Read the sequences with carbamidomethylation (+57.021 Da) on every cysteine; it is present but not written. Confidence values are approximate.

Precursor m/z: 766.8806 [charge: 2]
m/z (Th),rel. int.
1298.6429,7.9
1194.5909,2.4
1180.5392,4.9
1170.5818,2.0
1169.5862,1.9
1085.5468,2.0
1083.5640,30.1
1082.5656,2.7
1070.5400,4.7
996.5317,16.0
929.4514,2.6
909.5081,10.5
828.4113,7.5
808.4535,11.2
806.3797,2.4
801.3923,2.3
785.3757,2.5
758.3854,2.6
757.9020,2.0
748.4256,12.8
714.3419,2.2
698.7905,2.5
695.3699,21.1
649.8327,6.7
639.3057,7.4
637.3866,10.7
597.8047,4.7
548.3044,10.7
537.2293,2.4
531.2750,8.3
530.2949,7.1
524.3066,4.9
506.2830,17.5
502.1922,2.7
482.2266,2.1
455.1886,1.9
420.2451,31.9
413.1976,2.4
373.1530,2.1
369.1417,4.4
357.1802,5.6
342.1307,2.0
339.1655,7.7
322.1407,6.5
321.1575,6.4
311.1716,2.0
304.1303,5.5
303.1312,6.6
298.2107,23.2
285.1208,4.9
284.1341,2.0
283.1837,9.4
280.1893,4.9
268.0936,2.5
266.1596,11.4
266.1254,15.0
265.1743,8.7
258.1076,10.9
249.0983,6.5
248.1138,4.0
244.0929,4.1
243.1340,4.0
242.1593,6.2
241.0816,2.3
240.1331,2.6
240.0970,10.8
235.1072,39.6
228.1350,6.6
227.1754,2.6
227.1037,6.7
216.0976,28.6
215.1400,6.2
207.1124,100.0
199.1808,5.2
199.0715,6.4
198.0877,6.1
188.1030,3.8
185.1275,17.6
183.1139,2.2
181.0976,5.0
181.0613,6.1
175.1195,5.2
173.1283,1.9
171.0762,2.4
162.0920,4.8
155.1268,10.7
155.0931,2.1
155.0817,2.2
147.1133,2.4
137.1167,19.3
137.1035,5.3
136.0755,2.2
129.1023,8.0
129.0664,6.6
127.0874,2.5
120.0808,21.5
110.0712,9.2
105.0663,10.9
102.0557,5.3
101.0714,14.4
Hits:
1. SFSQSSTLFQHQK(+8) 99%
Molecular formula: C61[13C]6H101N17[15N]2O22
Monoisotopic mass: 1531.7511 Da
Mass error: -2.9 ppm
Intensity explained: 59%
Bonds covered: 11 of 12
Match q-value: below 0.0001
Protein's organism: Homo sapiens
Order taken from the database: S1-F2
Annotated peaks:
ion	m/z
Imm-Q	101.0714
Imm-H	110.0712
Imm-F	120.0808
y(1)-H2O	137.1167
y(1)	155.1268
int SQ-CO	188.1030
int SQ-H2O	198.0877
a(2)	207.1124
int TL	215.1400
int SQ	216.0976
b(2)	235.1072
y(2)-H2O	265.1743
int QH	266.1254
y(2)-NH3	266.1596
y(2)	283.1837
int SQS-H2O	285.1208
int SQS	303.1312
b(3)-H2O	304.1303
b(3)	322.1407
y(3)	420.2451
y(4)-H2O	530.2949
y(4)-NH3	531.2750
b(5)	537.2293
y(4)	548.3044
y(10)-NH3^2+	597.8047
y(11)^2+	649.8327
y(5)	695.3699
y(6)	808.4535
y(7)	909.5081
y(8)	996.5317
y(9)	1083.5640
y(10)-NH3	1194.5909
y(11)	1298.6429

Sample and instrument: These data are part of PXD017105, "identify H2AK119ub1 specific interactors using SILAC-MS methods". Species: Homo sapiens. Sample conditions: strain: HEK293T; material: nuclear extract pull-down; extract: mononucleosome pull-down, in-gel digest; bait: H2AK119ub1 mononucleosome and unmodified H2A mononucleosome mixed. Digestion protease: trypsin. The measurements used Q Exactive as the mass spectrometer and HCD for fragmentation.